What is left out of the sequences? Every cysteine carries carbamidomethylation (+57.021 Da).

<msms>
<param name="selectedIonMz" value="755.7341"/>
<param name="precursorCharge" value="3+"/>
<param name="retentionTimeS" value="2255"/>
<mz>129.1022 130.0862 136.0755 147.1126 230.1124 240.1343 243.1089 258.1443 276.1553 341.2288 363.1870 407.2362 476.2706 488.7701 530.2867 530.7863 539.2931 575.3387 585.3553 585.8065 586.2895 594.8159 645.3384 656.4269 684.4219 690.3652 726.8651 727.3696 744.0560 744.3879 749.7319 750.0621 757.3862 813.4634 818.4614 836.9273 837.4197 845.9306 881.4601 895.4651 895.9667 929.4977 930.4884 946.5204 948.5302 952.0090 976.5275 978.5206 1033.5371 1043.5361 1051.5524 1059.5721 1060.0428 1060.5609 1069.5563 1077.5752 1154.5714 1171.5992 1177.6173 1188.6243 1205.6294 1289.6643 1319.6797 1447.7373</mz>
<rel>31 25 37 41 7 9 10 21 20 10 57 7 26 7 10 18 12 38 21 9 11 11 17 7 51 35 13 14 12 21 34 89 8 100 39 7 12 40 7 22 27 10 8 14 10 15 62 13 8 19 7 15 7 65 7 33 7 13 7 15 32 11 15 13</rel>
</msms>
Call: LARMLVEYTQNQKDVLSEK
Estimated probability: 0.99
Precursor mass error: -1.3 ppm | Intensity explained: 91% | Protein match: Regulation of nuclear pre-mRNA domain-containing protein 1B (RPRD1B, Q9NQG5) | Location: 254-272 | Residues whose order the peaks leave open: L1-R3, M4-L5
Assignments: {"y1-H2O": 129.10, "y1-NH3": 130.09, "imm. Y": 136.08, "y1": 147.11, "TQ internal": 230.11, "QN internal": 243.11, "y2-H2O": 258.14, "y2": 276.16, "b3": 341.23, "y3": 363.19, "b7(2+)": 407.24, "y4": 476.27, "b8(2+)": 488.77, "b9-H2O(2+)": 530.29, "y9(2+)": 530.79, "b9(2+)": 539.29, "y5": 575.34, "b5": 585.36, "y10-H2O(2+)": 585.81, "y10(2+)": 594.82, "y11(2+)": 645.34, "a6": 656.43, "b6": 684.42, "y6": 690.37, "y12(2+)": 726.87, "y12(2+) M+1": 727.37, "p-H2O(3+)": 749.73, "p-NH3(3+)": 750.06, "b7": 813.46, "y7": 818.46, "b14-H2O(2+)": 836.93, "b14-NH3(2+)": 837.42, "b14(2+)": 845.93, "b15(2+)": 895.47, "b15(2+) M+1": 895.97, "y8-NH3": 929.50, "y8": 946.52, "a8": 948.53, "b16(2+)": 952.01, "b8": 976.53, "y9-NH3": 1043.54, "b9-H2O": 1059.57, "b18(2+)": 1060.04, "y9": 1060.56, "b9": 1077.58, "y10-NH3": 1171.60, "y10": 1188.62, "b10": 1205.63, "y11": 1289.66, "b11": 1319.68, "b12": 1447.74}

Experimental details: The sample originates from Homo sapiens. Fragmentation type: HCD.